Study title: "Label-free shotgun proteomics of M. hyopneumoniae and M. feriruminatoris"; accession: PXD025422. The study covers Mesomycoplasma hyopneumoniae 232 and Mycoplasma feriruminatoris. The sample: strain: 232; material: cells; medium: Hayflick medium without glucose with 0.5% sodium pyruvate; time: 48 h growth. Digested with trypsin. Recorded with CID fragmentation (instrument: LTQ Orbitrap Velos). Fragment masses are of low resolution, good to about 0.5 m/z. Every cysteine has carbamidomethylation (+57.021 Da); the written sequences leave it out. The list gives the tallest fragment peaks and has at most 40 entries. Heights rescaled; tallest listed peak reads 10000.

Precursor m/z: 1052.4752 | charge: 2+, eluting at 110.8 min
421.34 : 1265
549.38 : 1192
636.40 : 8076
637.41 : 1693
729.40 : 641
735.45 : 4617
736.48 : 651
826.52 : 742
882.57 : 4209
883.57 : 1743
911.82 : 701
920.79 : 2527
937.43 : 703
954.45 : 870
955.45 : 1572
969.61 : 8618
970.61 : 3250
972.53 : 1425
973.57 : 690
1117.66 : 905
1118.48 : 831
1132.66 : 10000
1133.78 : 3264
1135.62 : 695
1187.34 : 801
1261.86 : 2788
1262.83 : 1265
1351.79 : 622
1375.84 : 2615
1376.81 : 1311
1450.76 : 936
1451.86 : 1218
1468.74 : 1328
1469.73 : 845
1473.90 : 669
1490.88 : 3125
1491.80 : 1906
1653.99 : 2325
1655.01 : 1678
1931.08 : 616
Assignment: YTWYDNEYSFVSQFVR
Confidence in the match: 99%
Modifications: none; Elemental formula: C100H130N22O29; Monoisotopic mass: 2102.9374 Da; Mass error: -0.7 ppm; Bonds covered: 12 of 15; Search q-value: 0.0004; Protein match: Glyceraldehyde-3-phosphate dehydrogenase (gap, Q602B4); Taxon: Mesomycoplasma hyopneumoniae; Neutral mass: 2102.936 Da; Order not shown by the fragments: Y1-T2, F14-R16
Interpreted peaks: 421.34 y3 | 549.38 y4 | 636.40 y5 | 637.41 y5 isotope | 729.40 b5 | 735.45 y6 | 736.48 y6 isotope | 826.52 b6-NH3 | 882.57 y7 | 883.57 y7 isotope | 920.79 y14 2+ | 954.45 b7-H2O | 955.45 b7-NH3 | 969.61 y8 | 970.61 y8 isotope | 972.53 b7 | 973.57 b7 isotope | 1117.66 b8-H2O | 1132.66 y9 | 1133.78 y9 isotope | 1135.62 b8 | 1261.86 y10 | 1262.83 y10 isotope | 1351.79 b10-H2O | 1375.84 y11 | 1376.81 y11 isotope | 1450.76 b11-H2O | 1468.74 b11 | 1469.73 b11 isotope | 1473.90 y12-NH3 | 1490.88 y12 | 1491.80 y12 isotope | 1653.99 y13 | 1655.01 y13 isotope